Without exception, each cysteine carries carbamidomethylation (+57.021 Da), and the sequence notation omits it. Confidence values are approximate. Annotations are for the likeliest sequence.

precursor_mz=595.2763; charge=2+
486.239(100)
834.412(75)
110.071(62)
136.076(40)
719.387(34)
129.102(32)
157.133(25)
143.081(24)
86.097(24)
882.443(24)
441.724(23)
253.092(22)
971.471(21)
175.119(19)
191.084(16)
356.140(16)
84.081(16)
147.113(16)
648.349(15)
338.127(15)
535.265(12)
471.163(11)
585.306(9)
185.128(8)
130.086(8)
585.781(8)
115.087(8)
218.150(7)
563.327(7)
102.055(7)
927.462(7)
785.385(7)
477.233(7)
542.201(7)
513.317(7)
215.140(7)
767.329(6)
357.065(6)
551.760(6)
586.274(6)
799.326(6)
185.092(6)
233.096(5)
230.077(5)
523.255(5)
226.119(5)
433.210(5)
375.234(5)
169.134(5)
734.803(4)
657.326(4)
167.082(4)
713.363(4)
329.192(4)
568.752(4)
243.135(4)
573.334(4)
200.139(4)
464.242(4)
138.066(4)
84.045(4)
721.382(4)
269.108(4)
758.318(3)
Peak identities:
y8++	486.239
y7+	834.412
imm H	110.071
y6+	719.387
AL-CO internal	157.133
imm L/I	86.097
HD internal	253.092
y8+	971.471
y1+	175.119
a2+	191.084
b3+	356.140
y5+	648.349
b3-H2O+	338.127
y4+	535.265
b4+	471.163
AL internal	185.128
y8-H2O++	477.233
b5+	542.201
y9++	551.760
prec-H2O++	586.274
y3+	375.234
MH internal	269.108
Proposed sequence: SMHDALCTVR
Conf.: 0.99
Not ruled out: none close
PTMs: only the fixed ones | Molecular formula: C47H80N16O16S2 | Calculated monoisotopic mass: 1188.5380 Da | Matched intensity: 58% | Backbone bonds with an ion: 8 of 9 | Protein: T-complex protein 1 subunit epsilon (100115898, A0A7M7G6V9) | Species: Nasonia vitripennis

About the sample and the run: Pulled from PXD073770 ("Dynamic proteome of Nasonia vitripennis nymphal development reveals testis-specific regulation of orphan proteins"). Sample: Nasonia vitripennis. The enzyme used for digestion was trypsin. MS used: Q Exactive HF.